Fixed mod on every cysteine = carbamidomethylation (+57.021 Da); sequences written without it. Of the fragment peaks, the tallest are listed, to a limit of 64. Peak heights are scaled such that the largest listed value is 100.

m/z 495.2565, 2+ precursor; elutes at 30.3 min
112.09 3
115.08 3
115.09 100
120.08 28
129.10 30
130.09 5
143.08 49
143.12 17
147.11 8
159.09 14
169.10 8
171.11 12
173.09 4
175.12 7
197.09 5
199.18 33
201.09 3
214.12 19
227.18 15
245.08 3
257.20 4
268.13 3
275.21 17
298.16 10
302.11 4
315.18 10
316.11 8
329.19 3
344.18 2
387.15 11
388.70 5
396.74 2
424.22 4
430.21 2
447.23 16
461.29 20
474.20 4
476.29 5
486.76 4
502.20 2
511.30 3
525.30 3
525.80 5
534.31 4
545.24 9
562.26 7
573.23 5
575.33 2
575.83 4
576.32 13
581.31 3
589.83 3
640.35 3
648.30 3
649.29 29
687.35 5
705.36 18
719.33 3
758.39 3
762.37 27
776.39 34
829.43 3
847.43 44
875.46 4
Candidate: (carb)-VAAEDWKK
Estimated confidence: 0.80
Lower-ranked matches: none in contention
Observed mass: 988.498 Da
Labelled peaks:
a1	115.09
y1-H2O	129.10
y1-NH3	130.09
b1	143.08
y1	147.11
imm. W	159.09
int. AE-CO	173.09
int. AE	201.09
b2	214.12
int. ED	245.08
y2-H2O	257.20
y2	275.21
int. DW	302.11
int. WK	315.18
int. AED	316.11
y5-H2O 2+	344.18
int. AAED	387.15
y6 2+	388.70
y7 2+	424.22
int. DWK	430.21
y3	461.29
int. AEDW	502.20
y4	576.32
y5-H2O	687.35
y5	705.36
y6-H2O	758.39
y6	776.39
y7-H2O	829.43
y7	847.43

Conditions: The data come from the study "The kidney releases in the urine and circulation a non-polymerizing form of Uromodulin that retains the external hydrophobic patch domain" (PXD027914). Species of origin: Homo sapiens. The peptides result from digestion with trypsin. Frag. method: HCD.